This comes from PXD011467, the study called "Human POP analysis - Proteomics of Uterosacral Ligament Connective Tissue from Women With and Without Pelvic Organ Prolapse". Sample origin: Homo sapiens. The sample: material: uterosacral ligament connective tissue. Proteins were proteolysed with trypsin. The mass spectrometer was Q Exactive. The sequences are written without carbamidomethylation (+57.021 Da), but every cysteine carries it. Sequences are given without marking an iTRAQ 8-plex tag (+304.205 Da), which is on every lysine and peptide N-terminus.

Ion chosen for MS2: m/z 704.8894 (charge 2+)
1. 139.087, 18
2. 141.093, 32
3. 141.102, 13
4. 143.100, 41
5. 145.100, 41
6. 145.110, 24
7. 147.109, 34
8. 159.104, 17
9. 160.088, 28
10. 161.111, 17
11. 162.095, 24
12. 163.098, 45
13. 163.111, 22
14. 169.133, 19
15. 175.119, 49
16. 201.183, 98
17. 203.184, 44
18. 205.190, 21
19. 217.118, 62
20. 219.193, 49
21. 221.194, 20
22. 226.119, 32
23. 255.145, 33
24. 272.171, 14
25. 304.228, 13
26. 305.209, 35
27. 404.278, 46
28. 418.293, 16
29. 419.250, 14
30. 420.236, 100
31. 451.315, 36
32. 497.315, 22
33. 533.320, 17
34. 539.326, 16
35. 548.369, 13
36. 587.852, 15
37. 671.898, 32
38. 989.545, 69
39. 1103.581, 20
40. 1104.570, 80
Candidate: N[+0.9840]LVTMTTAPR
Match confidence: 60%
Measured neutral mass: 1407.764 Da
Fragment ions: y1 at 175.119, y2-NH3 at 255.145, y2 at 272.171, b1 at 420.236, b2 at 533.320, y9 at 989.545